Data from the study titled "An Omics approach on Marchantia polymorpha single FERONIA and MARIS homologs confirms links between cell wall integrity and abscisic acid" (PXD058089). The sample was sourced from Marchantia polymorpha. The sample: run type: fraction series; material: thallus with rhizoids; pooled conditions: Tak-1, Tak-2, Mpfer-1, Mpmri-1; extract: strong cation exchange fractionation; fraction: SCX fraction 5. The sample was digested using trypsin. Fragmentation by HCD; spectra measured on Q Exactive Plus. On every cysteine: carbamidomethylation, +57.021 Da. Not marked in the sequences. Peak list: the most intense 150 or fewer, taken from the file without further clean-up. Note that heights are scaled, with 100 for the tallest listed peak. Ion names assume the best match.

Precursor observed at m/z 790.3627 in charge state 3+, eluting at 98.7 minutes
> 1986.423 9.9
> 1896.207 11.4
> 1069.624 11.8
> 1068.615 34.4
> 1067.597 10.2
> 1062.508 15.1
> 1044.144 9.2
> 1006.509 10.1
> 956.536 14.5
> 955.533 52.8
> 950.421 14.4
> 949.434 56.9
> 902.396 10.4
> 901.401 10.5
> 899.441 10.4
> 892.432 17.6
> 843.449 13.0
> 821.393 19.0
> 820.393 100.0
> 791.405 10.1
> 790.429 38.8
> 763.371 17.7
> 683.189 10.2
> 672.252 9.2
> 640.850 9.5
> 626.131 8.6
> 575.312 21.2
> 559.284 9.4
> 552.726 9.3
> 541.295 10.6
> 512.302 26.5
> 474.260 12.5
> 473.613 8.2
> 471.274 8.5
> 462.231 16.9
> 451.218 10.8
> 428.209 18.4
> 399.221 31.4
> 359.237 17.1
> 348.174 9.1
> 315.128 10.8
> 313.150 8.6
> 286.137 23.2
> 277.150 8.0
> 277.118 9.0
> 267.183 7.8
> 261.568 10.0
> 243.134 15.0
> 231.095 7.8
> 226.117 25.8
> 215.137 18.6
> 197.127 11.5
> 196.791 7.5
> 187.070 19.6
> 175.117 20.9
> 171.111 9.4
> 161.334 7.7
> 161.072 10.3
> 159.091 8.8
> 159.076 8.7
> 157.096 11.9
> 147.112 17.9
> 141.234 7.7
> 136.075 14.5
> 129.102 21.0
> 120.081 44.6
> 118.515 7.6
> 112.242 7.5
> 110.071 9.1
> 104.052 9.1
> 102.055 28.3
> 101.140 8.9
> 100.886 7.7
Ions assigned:
  175.117 y1
  359.237 y3
  474.260 y4
  575.312 y5
  763.371 y7
  820.393 y8
  949.434 y9
  1062.508 y10
  187.070 b2
  315.128 b4
  428.209 b5
  541.295 b6
  159.076 a2
  102.055 E immonium
  104.052 M immonium
  120.081 F immonium
  821.393 y8 13C
Call: DAAGLLCNSFEELEGGMTDALR
Reliability: very high
Elemental formula: C98H157N27O37S2
Calculated monoisotopic mass: 2368.0675 Da
Mass error: -0.5 ppm
Explained intensity: 36%
Backbone bonds with an ion: 12 of 21
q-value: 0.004
Neutral mass: 2368.066 Da
Order not fixed by the main ion series: D1-A2, A3-G4, C7-E12, G16-M17, A20-L21
Apparently also in the isolation window: GVELILPIDILAADK/2 at m/z 790.47, with y1 147.112, b2 157.096, b3 286.137, b4 399.221, b5 512.302, y9 955.533, y10 1068.615